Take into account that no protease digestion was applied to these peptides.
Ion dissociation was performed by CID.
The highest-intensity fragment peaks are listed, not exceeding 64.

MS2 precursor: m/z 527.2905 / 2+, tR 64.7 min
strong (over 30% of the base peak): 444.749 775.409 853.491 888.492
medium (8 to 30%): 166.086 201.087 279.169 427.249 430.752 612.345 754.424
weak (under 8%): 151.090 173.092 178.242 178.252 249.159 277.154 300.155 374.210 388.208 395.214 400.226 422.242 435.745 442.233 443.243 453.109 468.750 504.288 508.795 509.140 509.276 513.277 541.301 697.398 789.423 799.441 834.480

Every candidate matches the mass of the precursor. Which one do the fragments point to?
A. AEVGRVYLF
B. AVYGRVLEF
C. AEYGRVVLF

A, peptide AEVGRVYLF. Matched b and y ions stand at 16 for A, 4 for B and 9 for C.

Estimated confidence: 99%
Annotation:
b8 888.492
b7 775.409
b8++ 444.749
y7 853.491
y7++ 427.249
y6 754.424
y2 279.169
y1 166.086
b6 612.345
b2 201.087
y3 442.233
b5 513.277
b3 300.155
int. YL 277.154
b8-H2O++ 435.745
a2 173.092
y5 697.398
y4 541.301
b7++ 388.208
int. YL-CO 249.159